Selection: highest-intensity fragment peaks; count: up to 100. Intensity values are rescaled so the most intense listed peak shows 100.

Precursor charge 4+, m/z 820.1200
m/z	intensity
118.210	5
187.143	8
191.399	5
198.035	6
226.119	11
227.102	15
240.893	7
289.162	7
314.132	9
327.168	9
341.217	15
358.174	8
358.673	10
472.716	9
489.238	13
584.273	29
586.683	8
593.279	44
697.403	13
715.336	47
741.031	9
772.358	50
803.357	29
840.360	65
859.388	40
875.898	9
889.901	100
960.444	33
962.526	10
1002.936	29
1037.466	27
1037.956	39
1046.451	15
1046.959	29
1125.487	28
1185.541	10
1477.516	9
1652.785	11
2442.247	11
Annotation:
mz,ion
289.16,y2
489.24,y4
715.34,y6
358.17,y6 2+
772.36,y7
859.39,y8
960.44,y9
1185.54,y11
593.28,y11 2+
803.36,b7
1125.49,b10
840.36,b15 2+
889.90,b16 2+
1002.94,b18 2+
1046.45,b19 2+
584.27,y11-H2O 2+
1037.47,b19-H2O 2+
1037.96,b19-NH3 2+
226.12,internal PQ
227.10,internal PE
314.13,internal PES
327.17,internal PQT
358.67,y6 2+ 13C
1046.96,b19 2+ 13C
Shortlist:
  RSSEEVDGQHPAQEEVPESPQTSGPEAENR at M+1 (probable)
Mods: none | Monoisotopic mass: 3275.4563 Da | Intensity explained: 84% | From protein: CapZ-interacting protein (RCSD1, Q6JBY9) | Location: 266-295 | Measured neutral mass: 3276.451 Da (M+1 peak) | Stretches of unproven order: R1-D7, G8-H10, P11-E15, P17-E18, P20-Q21, P25-E26, A27-E28, N29-R30

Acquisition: The sample originates from Homo sapiens. The protein sample was treated with trypsin for digestion. Acquired with HCD fragmentation.